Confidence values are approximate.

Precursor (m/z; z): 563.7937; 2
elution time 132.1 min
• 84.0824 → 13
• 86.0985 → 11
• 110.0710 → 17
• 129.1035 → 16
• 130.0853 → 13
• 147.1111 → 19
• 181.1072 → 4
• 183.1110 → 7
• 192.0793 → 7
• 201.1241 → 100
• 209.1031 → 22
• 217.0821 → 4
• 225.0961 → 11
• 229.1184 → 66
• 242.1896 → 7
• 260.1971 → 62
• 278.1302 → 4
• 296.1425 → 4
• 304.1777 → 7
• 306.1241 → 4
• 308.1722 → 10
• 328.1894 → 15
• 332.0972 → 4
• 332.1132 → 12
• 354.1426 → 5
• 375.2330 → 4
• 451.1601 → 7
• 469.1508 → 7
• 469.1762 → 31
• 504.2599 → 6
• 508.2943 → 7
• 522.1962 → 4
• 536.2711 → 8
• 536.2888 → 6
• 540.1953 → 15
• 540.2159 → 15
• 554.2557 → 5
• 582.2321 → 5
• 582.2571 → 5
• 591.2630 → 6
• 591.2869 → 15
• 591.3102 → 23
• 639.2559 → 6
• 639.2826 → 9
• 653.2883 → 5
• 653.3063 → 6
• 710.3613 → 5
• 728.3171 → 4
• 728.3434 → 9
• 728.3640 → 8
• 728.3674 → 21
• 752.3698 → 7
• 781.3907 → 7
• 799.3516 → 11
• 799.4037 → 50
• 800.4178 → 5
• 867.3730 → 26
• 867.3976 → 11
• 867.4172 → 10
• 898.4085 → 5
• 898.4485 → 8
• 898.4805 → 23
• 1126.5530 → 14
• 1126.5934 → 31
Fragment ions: y1 = 147.1111, y2 = 260.1971, y3 = 375.2330, y4 = 504.2599, y5 = 591.2869, y5^2 = 296.1425, y6 = 728.3640, y7 = 799.4037, y8 = 898.4485, b2 = 229.1184, b3 = 328.1894, b5 = 536.2888, b7 = 752.3698, b8 = 867.3730, y1-18 = 129.1035, y1-17 = 130.0853, y2-18 = 242.1896, y6-18 = 710.3613, y7-18 = 781.3907, a2 = 201.1241, a5 = 508.2943, internal AH-28 = 181.1072, internal AH = 209.1031, internal SE = 217.0821, internal HS = 225.0961, internal VAH = 308.1722, internal SED = 332.1132, internal HSE = 354.1426, imm(K-17) = 84.0824, imm(L/I) = 86.0985, imm(H) = 110.0710, y7 isotope = 800.4178
Putative peptide: DLVAHSEDLK
P(correct): 99%
Modifications: none
Calculated monoisotopic mass: 1125.5666 Da
Share of listed intensity explained: 63%
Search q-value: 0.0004
Measured neutral mass: 1125.573 Da
Order taken from the database: D1-L2

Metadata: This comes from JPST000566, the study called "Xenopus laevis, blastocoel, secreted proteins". Species of origin: Xenopus laevis. enzyme=trypsin.